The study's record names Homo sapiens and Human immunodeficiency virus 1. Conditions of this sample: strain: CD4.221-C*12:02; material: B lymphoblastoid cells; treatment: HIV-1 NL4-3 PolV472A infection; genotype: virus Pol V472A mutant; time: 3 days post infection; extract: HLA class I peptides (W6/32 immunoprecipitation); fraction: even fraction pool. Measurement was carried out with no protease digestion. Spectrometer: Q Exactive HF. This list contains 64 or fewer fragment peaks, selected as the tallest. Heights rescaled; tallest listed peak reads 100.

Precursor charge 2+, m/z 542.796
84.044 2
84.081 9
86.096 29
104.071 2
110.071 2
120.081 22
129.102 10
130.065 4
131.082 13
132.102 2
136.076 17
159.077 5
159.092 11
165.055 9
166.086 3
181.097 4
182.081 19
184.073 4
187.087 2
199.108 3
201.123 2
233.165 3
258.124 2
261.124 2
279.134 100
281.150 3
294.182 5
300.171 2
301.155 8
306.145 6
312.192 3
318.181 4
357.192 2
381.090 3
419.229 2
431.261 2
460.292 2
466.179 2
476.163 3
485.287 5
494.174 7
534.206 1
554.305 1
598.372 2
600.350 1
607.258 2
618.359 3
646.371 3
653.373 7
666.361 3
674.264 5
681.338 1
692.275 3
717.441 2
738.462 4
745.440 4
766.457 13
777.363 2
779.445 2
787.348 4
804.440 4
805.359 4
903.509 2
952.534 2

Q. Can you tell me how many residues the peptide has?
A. It contains 9 residues.

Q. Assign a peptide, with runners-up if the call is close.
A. SAFLKAWVY
Posterior probability: 99%

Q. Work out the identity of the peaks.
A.
182.081 → y1 +Y
281.150 → y2 +V
666.361 → y5 +KAW
779.445 → y6 +L
159.077 → b2 +SA
306.145 → b3 +F
419.229 → b4 +L
618.359 → b6 +KA
804.440 → b7 +W
903.509 → b8 +V
600.350 → b6-H2O
131.082 → a2
357.192 → int(AWV)
460.292 → int(AFLK)
485.287 → int(KAWV)
84.081 → K-NH3 immonium
86.096 → L/I immonium
120.081 → F immonium
136.076 → Y immonium
159.092 → W immonium

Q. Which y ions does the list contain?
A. y1, y2, y5 and y6.